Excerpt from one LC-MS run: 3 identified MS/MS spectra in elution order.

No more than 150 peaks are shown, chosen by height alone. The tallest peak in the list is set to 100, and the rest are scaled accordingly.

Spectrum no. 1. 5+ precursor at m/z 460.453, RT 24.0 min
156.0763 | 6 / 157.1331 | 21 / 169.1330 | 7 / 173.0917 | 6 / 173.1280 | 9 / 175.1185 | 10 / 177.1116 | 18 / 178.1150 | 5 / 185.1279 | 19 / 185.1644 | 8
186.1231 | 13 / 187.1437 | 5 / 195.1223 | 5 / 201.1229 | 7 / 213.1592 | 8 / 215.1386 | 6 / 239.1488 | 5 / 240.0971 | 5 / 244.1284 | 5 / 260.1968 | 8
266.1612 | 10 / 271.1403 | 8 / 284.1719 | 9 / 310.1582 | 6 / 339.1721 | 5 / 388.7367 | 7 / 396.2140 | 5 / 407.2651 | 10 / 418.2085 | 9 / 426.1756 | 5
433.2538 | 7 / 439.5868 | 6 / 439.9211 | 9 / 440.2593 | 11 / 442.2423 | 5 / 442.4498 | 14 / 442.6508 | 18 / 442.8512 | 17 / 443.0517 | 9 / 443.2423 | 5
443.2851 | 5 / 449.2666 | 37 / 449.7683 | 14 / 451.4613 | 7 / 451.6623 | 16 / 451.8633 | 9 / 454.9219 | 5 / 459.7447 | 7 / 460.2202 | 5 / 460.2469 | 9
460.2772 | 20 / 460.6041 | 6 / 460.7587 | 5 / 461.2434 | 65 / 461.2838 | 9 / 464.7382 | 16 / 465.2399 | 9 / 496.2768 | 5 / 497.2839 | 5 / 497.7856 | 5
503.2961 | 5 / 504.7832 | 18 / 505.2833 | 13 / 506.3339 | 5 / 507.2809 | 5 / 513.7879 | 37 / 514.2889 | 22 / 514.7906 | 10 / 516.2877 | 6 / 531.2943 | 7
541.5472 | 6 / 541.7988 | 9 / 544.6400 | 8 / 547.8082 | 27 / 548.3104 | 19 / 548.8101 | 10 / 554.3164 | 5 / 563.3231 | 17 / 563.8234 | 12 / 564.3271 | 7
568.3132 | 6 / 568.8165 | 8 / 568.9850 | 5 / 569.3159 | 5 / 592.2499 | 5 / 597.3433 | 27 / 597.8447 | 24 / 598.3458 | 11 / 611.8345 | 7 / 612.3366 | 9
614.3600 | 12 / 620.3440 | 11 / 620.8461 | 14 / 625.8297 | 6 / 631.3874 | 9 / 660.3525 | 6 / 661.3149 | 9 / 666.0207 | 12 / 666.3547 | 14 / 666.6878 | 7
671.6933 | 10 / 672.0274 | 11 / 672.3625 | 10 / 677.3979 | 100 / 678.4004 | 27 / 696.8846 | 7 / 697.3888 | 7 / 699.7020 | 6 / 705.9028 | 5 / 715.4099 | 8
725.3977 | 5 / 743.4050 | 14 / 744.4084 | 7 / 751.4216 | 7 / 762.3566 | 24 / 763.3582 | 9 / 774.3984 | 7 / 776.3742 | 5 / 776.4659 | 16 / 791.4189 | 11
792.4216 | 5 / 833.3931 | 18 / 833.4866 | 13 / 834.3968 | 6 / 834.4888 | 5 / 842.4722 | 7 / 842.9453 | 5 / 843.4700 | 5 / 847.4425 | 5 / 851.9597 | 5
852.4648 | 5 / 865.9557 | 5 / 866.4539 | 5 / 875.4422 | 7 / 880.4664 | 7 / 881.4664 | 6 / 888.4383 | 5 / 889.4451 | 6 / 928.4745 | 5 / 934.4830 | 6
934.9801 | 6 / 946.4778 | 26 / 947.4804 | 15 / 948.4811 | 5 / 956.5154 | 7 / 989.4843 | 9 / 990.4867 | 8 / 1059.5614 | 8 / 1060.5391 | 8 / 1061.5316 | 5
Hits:
1. IATSC(+57.02)RSLGLNVELRVSSAHK, probability 0.99
Backbone bonds with an ion: 10 of 20; Protein: Bifunctional phosphoribosylaminoimidazole carboxylase/phosphoribosylaminoimidazole succinocarboxamide synthetase (Paics, Q9I7S8); Protein's organism: Drosophila melanogaster
Peak labels: 157.1331 is a2, 185.1279 is b2, 266.1612 is y2-H2O, 284.1719 is y2, 440.2593 is y8-H2O++, 442.2423 is y4, 449.2666 is y8++, 449.7683 is y8++ isotope, 464.7382 is b9-H2O++, 465.2399 is b9-H2O++ isotope, 504.7832 is y9-H2O++, 505.2833 is y9-H2O++ isotope, 513.7879 is y9++, 514.2889 is y9++ isotope, 514.7906 is y9++ 2nd isotope, 554.3164 is y10-H2O++, 563.3231 is y10++, 563.8234 is y10++ isotope, 564.3271 is y10++ 2nd isotope, 611.8345 is y11-NH3++, 612.3366 is y11-NH3++ isotope, 620.3440 is y11++, 620.8461 is y11++ isotope, 671.6933 is y18+++, 672.0274 is y18+++ isotope, 672.3625 is y18+++ 2nd isotope, 696.8846 is y13-NH3++, 697.3888 is y13-NH3++ isotope, 776.3742 is b7, 928.4745 is b9-H2O, 946.4778 is b9, 947.4804 is b9 isotope, 948.4811 is b9 2nd isotope, 1059.5614 is b10

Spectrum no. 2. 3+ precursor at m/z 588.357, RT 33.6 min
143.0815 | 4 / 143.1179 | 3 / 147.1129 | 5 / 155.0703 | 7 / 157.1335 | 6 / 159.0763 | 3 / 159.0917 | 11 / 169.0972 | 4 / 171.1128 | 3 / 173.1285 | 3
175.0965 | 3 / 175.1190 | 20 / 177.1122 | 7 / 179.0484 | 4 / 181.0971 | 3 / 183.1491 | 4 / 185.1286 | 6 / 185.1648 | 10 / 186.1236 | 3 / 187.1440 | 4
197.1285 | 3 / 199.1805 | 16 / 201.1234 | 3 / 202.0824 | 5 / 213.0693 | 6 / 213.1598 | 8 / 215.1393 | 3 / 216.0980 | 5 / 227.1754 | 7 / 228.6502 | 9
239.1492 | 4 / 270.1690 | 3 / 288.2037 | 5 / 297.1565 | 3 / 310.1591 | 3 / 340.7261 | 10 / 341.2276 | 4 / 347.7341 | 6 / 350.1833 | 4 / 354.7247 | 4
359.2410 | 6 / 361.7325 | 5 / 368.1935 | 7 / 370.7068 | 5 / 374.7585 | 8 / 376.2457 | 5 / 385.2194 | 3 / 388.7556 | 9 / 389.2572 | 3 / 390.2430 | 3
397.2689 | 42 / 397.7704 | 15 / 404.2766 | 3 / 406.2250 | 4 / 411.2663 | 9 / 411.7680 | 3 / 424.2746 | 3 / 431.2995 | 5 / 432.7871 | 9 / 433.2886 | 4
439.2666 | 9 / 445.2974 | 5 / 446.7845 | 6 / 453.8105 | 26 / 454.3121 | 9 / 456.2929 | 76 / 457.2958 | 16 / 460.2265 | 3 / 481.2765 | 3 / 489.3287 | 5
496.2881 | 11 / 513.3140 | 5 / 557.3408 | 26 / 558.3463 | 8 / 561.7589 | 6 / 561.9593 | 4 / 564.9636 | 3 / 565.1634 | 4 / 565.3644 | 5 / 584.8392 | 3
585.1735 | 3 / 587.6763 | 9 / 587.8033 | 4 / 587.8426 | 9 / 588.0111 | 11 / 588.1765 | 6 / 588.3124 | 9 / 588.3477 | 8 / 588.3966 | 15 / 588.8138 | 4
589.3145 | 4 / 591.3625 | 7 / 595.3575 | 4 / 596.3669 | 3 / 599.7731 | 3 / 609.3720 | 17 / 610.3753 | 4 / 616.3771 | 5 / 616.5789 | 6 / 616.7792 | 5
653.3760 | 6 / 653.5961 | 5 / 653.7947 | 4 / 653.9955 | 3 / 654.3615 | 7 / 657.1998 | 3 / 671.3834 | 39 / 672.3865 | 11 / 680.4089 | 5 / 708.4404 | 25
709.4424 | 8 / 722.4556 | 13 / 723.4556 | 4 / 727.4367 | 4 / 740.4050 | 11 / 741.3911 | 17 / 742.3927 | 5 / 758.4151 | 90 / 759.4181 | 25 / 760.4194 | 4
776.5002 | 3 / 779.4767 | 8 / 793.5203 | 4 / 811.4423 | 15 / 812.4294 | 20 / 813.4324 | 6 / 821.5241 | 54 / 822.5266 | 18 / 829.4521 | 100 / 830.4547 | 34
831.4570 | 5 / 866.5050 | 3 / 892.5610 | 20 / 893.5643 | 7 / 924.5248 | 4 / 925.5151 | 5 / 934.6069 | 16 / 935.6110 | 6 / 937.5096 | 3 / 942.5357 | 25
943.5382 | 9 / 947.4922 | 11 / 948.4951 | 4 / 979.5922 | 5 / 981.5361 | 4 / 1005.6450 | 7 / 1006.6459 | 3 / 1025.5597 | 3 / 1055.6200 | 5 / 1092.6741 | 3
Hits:
1. (-17.03)-QGKAKLVLIASNTPALR, probability 0.99
Backbone bonds with an ion: 14 of 16
Peak labels: 157.1335 is int(IA-CO), 159.0763 is int(AS), 169.0972 is int(PA), 175.1190 is y1, 185.1286 is int(IA), 185.1648 is int(LV-CO), 186.1236 is int(GK), 199.1805 is int(LI-CO), 202.0824 is int(SN), 213.1598 is int(LV), 216.0980 is int(NT), 227.1754 is int(LI), 228.6502 is y4++, 270.1690 is y5-H2O++, 288.2037 is y2, 297.1565 is b3, 341.2276 is y3-H2O, 350.1833 is b4-H2O, 354.7247 is b7++, 359.2410 is y3, 368.1935 is b4, 370.7068 is y7-H2O++, 406.2250 is y8-H2O++, 411.2663 is b8++, 411.7680 is b8++ isotope, 439.2666 is y4-NH3, 456.2929 is y4, 457.2958 is y4 isotope, 496.2881 is b5, 557.3408 is y5, 558.3463 is y5 isotope, 591.3625 is b6-H2O, 609.3720 is b6, 610.3753 is b6 isotope, 653.3760 is y6-H2O, 654.3615 is y6-NH3, 671.3834 is y6, 672.3865 is y6 isotope, 708.4404 is b7, 709.4424 is b7 isotope, 740.4050 is y7-H2O, 741.3911 is y7-NH3, 742.3927 is y7-NH3 isotope, 758.4151 is y7, 759.4181 is y7 isotope, 760.4194 is y7 2nd isotope, 811.4423 is y8-H2O, 812.4294 is y8-NH3, 813.4324 is y8-NH3 isotope, 821.5241 is b8, 822.5266 is b8 isotope, 829.4521 is y8, 830.4547 is y8 isotope, 831.4570 is y8 2nd isotope, 924.5248 is y9-H2O, 925.5151 is y9-NH3, 934.6069 is b9, 935.6110 is b9 isotope, 942.5357 is y9, 943.5382 is y9 isotope, 1005.6450 is b10, 1006.6459 is b10 isotope, 1055.6200 is y10, 1092.6741 is b11

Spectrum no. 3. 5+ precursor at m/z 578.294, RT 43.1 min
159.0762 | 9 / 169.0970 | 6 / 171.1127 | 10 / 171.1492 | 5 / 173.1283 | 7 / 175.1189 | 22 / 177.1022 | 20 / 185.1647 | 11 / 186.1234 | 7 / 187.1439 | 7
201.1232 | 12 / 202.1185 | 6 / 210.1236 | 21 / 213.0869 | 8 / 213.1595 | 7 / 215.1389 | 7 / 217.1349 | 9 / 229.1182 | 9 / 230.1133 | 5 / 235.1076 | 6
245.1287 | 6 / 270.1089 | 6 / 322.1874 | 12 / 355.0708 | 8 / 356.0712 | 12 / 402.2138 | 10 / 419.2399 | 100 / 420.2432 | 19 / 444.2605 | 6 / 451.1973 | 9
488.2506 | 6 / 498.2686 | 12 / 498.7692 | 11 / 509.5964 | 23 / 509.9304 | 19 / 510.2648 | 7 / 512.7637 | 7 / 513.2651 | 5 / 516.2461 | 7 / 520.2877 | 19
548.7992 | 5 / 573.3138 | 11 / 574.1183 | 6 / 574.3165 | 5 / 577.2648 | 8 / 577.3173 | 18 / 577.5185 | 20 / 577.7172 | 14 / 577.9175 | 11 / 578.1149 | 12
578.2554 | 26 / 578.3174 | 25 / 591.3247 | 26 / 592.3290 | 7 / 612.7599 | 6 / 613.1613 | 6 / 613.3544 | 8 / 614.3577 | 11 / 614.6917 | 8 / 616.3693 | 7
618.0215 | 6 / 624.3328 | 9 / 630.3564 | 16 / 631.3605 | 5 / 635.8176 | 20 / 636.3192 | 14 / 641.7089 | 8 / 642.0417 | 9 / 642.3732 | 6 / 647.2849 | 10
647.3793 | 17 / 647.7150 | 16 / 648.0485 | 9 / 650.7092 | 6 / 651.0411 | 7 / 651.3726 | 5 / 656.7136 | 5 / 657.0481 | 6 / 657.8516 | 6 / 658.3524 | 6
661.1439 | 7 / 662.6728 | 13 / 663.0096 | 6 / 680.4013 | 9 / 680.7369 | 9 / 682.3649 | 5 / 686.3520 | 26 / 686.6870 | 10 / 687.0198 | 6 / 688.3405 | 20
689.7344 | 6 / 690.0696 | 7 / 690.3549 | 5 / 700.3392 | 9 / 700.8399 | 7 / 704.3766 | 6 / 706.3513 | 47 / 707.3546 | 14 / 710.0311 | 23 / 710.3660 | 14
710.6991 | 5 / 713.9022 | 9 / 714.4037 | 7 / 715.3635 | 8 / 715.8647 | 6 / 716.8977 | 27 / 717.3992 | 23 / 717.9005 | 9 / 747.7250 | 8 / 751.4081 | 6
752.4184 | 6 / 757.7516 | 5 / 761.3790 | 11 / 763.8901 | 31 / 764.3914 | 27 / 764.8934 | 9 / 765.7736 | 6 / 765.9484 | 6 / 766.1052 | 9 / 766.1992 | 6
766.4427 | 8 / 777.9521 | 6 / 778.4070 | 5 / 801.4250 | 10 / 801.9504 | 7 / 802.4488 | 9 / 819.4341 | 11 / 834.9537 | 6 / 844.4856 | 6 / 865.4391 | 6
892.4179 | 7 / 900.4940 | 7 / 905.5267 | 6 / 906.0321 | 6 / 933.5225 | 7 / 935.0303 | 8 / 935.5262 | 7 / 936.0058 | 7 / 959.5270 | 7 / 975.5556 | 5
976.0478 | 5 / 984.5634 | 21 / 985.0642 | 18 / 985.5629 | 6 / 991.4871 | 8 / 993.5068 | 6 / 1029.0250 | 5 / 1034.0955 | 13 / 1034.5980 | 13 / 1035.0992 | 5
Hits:
1. GPDFVMLAADTTHARSIIVMKEDQNK, probability 0.90
Backbone bonds with an ion: 11 of 25; Protein: Proteasome subunit beta (Prosbeta4, Q9VJJ0); Protein's organism: Drosophila melanogaster
Peak labels: 270.1089 is b3, 488.2506 is a5, 516.2461 is b5, 624.3328 is y16+++, 647.2849 is b6, 662.6728 is y17+++, 663.0096 is y17+++ isotope, 686.3520 is y18+++, 686.6870 is y18+++ isotope, 687.0198 is y18+++ 2nd isotope, 710.0311 is y19+++, 710.3660 is y19+++ isotope, 710.6991 is y19+++ 2nd isotope, 747.7250 is y20+++, 761.3790 is y6, 834.9537 is y14++, 892.4179 is y7, 991.4871 is y8, 993.5068 is y17++, 1029.0250 is y18++

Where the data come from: Source organism: Drosophila melanogaster. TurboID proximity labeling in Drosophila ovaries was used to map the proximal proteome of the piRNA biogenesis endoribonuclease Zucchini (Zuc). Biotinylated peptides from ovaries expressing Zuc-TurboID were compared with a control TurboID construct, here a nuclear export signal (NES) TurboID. Experimental condition: material: ovary; genotype: transgenic Zucchini-TurboID; treatment: bait: Zucchini-TurboID; extract: streptavidin-enriched biotinylated peptides. The peptides result from digestion with trypsin. Data were collected with HCD fragmentation on Orbitrap Eclipse.